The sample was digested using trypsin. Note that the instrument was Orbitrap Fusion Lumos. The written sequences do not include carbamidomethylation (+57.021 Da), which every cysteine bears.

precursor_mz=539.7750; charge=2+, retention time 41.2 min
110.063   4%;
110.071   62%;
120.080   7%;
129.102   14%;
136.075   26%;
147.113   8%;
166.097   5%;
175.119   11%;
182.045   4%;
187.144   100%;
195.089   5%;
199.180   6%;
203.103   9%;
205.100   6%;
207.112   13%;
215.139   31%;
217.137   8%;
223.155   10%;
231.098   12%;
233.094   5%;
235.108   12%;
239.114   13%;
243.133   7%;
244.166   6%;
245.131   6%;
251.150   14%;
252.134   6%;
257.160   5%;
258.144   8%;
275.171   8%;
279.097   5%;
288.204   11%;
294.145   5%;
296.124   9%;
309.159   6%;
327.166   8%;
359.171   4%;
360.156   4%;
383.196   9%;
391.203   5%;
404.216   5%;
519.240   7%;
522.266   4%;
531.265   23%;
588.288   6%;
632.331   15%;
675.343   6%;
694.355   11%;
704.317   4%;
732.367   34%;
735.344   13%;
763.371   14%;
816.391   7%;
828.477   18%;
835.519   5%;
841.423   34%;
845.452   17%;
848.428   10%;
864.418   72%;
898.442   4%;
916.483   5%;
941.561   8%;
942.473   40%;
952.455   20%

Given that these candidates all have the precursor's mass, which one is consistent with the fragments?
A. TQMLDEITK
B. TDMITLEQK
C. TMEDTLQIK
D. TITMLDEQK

Answer D: TITMLDEQK.

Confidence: 0.99
Ion assignments:
129.102  y1-H2O
147.113  y1
187.144  a2
215.139  b2
257.160  y2-H2O
258.144  y2-NH3
275.171  y2
404.216  y3
519.240  y4
531.265  precursor-NH3++
632.331  y5
675.343  b6
763.371  y6
864.418  y7